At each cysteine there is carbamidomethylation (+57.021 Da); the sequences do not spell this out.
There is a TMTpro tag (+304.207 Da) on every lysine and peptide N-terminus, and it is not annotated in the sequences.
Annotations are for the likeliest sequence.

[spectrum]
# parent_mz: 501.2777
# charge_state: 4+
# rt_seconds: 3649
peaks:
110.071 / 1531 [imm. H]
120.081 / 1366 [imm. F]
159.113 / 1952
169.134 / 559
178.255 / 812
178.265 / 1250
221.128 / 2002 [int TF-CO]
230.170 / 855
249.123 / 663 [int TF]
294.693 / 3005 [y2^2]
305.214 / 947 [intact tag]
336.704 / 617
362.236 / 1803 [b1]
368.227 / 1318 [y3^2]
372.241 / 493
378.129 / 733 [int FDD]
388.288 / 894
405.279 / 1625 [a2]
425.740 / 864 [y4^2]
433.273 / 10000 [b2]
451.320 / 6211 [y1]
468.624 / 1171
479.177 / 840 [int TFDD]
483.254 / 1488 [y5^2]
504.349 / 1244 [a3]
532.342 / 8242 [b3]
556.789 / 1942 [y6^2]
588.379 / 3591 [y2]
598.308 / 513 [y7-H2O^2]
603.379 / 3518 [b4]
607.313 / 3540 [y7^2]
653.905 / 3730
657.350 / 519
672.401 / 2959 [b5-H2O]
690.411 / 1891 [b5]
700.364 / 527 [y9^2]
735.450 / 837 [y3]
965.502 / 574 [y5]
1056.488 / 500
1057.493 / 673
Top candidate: GAVASVTFDDFHK
How sure: 99%
Chemical formula: C79[13C]14H142N18[15N]4O26 | Mass error: +0.0 ppm | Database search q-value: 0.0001 | From protein: Major vault protein (Mvp, Q9EQK5) | Protein positions: 581-593 | Taxon: Mus musculus | Residues the ladder does not order: none

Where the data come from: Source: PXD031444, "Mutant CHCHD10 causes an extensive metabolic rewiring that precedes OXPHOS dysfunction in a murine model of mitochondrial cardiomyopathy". The material is from Mus musculus. Recorded for this sample: material: heart. Proteolysis was carried out with trypsin. Setup: Orbitrap Fusion Lumos, HCD.